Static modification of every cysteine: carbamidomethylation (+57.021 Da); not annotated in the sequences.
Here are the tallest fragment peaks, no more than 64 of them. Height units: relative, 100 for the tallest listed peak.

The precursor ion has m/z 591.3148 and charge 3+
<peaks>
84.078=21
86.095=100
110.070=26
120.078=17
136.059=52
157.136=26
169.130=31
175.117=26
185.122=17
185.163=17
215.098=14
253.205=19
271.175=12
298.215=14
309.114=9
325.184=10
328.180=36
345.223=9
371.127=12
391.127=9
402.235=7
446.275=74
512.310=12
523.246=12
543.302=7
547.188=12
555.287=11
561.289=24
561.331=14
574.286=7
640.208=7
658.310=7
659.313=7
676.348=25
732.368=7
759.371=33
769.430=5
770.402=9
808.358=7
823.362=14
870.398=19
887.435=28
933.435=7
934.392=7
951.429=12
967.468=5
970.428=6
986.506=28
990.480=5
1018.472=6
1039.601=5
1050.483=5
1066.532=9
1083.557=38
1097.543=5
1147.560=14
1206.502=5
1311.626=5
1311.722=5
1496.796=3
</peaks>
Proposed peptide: ALIVDIPVQM(+15.99)DDGTIR
Confidence in the match: 75%
Alternatives: ALIVDLPVQM(+15.99)DDGTIR (25%)
Measured neutral mass: 1770.923 Da
Peaks accounted for under the best match: [(86.095, "L/I immonium"), (157.136, "a2"), (175.117, "y1"), (185.122, "b2"), (271.175, "y2-NH3"), (298.215, "b3"), (325.184, "internal PVQ"), (391.127, "internal QM(+15.99)D"), (446.275, "y4"), (512.310, "b5"), (543.302, "y5-H2O"), (561.289, "y5"), (574.286, "y10²⁺"), (658.310, "y6-H2O"), (659.313, "y6-NH3"), (676.348, "y6"), (759.371, "y7-CH4SO"), (823.362, "y7"), (887.435, "y8-CH4SO"), (933.435, "y8-H2O"), (934.392, "y8-NH3"), (951.429, "y8"), (986.506, "y9-CH4SO"), (1050.483, "y9"), (1083.557, "y10-CH4SO"), (1147.560, "y10")]

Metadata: Enzyme used for proteolysis: trypsin.